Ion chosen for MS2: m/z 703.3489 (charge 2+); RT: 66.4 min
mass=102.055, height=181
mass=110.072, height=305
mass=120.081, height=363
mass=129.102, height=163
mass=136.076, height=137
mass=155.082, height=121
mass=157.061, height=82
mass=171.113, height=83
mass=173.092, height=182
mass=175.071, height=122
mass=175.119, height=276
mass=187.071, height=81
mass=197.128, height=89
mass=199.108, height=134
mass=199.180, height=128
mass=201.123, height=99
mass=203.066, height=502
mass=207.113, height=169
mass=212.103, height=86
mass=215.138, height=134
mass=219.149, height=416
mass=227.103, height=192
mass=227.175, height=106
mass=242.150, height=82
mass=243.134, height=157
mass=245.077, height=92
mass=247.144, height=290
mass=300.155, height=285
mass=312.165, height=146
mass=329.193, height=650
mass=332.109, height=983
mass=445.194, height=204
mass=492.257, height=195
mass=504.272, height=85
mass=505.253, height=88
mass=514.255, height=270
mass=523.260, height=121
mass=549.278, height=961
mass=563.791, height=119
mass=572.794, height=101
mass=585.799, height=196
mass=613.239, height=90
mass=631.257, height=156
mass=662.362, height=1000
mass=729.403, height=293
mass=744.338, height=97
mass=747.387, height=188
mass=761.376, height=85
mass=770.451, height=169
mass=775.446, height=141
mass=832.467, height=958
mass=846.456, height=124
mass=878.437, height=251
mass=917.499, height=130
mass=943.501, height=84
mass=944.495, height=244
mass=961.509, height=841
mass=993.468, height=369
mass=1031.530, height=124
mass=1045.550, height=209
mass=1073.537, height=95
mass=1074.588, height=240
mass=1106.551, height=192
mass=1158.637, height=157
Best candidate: SDEIEGILGYPGR
Reliability: 99%
Could also be: nothing close
PTMs: none
Calculated monoisotopic mass: 1404.6885 Da
Error: -3.7 ppm
Explained intensity: 59%
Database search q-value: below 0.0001
From protein: Glutamate 5-kinase (proB, A1B9C7)
Measured neutral mass: 1404.683 Da
Order not shown by the fragments: S1-D2, P11-G12
Fragment annotation: 175.119 = y1; 329.193 = y3; 492.257 = y4; 549.278 = y5; 662.362 = y6; 775.446 = y7; 832.467 = y8; 961.509 = y9; 1074.588 = y10; 203.066 = b2; 332.109 = b3; 445.194 = b4; 631.257 = b6; 744.338 = b7; 312.165 = y3-17; 943.501 = y9-18; 175.071 = a2; 155.082 = internal-PG; 171.113 = internal-GI; 187.071 = internal-EG; 199.180 = internal-IL-28; 215.138 = internal-EI-28; 227.175 = internal-IL; 243.134 = internal-EI; 245.077 = internal-DE; 300.155 = internal-IEG; 102.055 = Imm-E; 136.076 = Imm-Y

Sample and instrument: The sample was taken from Paracoccus denitrificans SD1. The sample: material: cells. The enzyme used for digestion was trypsin. Fragmentation: HCD; instrument: Orbitrap Exploris 480.